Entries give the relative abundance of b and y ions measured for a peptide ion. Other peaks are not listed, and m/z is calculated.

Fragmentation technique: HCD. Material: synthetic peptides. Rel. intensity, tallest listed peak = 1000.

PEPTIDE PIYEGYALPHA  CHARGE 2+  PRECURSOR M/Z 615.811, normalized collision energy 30
211.1441:500 "b2"
227.1139:150 "y2"
324.1666:1000 "y3"
374.2074:110 "b3"
437.2507:60 "y4"
503.2500:60 "b4"
508.2878:50 "y5"
671.3511:70 "y6"
728.3726:210 "y7"
794.3719:80 "b7"
857.4152:120 "y8"
907.4560:50 "b8"
1004.5088:120 "b9"
1020.4785:480 "y9"
1133.5626:60 "y10"

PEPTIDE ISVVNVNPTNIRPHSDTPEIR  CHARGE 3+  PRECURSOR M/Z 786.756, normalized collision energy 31
175.1190:140 "y1"
201.1234:210 "b2"
288.2030:300 "y2"
300.1918:130 "b3"
399.2602:50 "b4"
513.3031:50 "b5"
514.2984:60 "y4"
604.3126:60 "y10(2+)"
612.3715:40 "b6"
615.3461:470 "y5"
654.3751:20 "b12(2+)"
660.8546:50 "y11(2+)"
717.8760:40 "y12(2+)"
726.4145:10 "b7"
730.3730:30 "y6"
768.3999:50 "y13(2+)"
816.9263:880 "y14(2+)"
873.9478:1000 "y15(2+)"
923.4819:410 "y16(2+)"
954.4639:10 "y8"
971.5107:30 "b18(2+)"
980.5034:850 "y17(2+)"
1030.0376:470 "y18(2+)"
1036.0320:70 "b19(2+)"
1051.5167:90 "y9"
1079.5718:90 "y19(2+)"
1123.0878:90 "y20(2+)"

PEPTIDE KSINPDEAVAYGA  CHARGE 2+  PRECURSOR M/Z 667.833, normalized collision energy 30
147.0764:220 "y2"
310.1397:380 "y3"
329.2183:20 "b3"
381.1768:70 "y4"
392.6954:10 "b7(2+)"
428.2140:160 "b8(2+)"
443.2613:50 "b4"
477.7482:220 "b9(2+)"
480.2453:10 "y5"
513.2667:130 "b10(2+)"
540.3140:10 "b5"
551.2824:10 "y6"
594.7984:20 "b11(2+)"
623.3091:20 "b12(2+)"
655.3409:30 "b6"
784.3835:90 "b7"
855.4207:480 "b8"
954.4891:420 "b9"
1025.5262:1000 "b10"
1188.5895:90 "b11"

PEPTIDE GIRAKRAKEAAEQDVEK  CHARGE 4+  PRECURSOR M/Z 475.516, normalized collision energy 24
147.1128:256 "y1"
276.1554:116 "y2"
309.6583:93 "y5(2+)"
337.5454:23 "b9(3+)"
341.7272:23 "b6(2+)"
361.2245:163 "b10(3+)"
374.1796:47 "y6(2+)"
375.2238:233 "y3"
384.9035:721 "b11(3+)"
409.6982:47 "y7(2+)"
427.9177:1000 "b12(3+)"
441.2932:47 "b8(2+)"
470.6039:419 "b13(3+)"
490.2508:395 "y4"
505.8145:70 "b9(2+)"
508.9462:860 "b14(3+)"
541.3331:163 "b10(2+)"
541.9691:186 "b15(3+)"
576.8516:186 "b11(2+)"
584.9832:395 "b16(3+)"
618.3093:302 "y5"
641.3729:209 "b12(2+)"
747.3519:140 "y6"
762.9157:93 "b14(2+)"
812.4499:47 "b15(2+)"
818.3890:23 "y7"

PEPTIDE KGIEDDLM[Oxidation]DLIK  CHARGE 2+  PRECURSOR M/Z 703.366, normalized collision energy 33
147.1128:1000 "y1"
186.1237:169 "b2"
260.1969:549 "y2"
299.2078:225 "b3"
373.2809:296 "y3"
428.2504:141 "b4"
459.7155:183 "b8(2+)"
488.3079:113 "y4"
517.2289:324 "b9(2+)"
543.2773:169 "b5"
573.7710:42 "b10(2+)"
630.3130:70 "b11(2+)"
635.3433:70 "y5"
658.3043:240 "b6"
748.4274:127 "y6"
771.3883:254 "b7"
863.4543:113 "y7"
918.4237:56 "b8"
978.4812:211 "y8"
1033.4507:549 "b9"
1107.5238:197 "y9"
1146.5347:282 "b10"
1220.6079:70 "y10"
1259.6188:113 "b11"
1277.6294:225 "y11"